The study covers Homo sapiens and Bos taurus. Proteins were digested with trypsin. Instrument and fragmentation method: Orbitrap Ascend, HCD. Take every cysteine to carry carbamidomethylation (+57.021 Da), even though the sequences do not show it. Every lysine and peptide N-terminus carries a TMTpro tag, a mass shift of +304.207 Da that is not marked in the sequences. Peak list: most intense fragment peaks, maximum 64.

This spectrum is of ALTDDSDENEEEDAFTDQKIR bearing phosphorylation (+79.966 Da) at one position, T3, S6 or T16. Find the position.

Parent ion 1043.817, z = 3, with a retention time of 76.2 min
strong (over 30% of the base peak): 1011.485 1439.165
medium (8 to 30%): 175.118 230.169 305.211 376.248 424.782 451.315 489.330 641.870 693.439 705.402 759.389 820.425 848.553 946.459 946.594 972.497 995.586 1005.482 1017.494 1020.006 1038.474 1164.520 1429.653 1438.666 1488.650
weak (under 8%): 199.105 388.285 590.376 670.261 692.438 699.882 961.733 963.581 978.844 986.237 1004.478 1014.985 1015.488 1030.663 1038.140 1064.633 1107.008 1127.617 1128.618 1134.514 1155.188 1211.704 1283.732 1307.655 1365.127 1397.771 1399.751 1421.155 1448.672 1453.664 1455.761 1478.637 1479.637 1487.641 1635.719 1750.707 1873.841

The modification must be on S6, not on T3, to fit b3 at 590.376, b4 at 705.402 and b5 at 820.425. Modification at S6 explains y8^2 at 641.870, y7 at 1211.704 and y9 at 1397.771; modification at T16 does not. The site is S6, and the peptide is written ALTDDS(+79.97)DENEEEDAFTDQKIR.

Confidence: 0.99
Identified fragments:
  175.12 y1
  305.21 cleaved tag
  376.25 b1
  424.78 y4^2
  489.33 b2
  590.38 b3
  641.87 y8^2
  705.40 b4
  820.43 b5
  848.55 y4
  963.58 y5
  1004.48 b7-H3PO4
  1005.48 y14-H2O^2
  1038.14 precursor-NH3^3
  1038.47 precursor-NH3^3 M+1
  1064.63 y6
  1211.70 y7
  1397.77 y9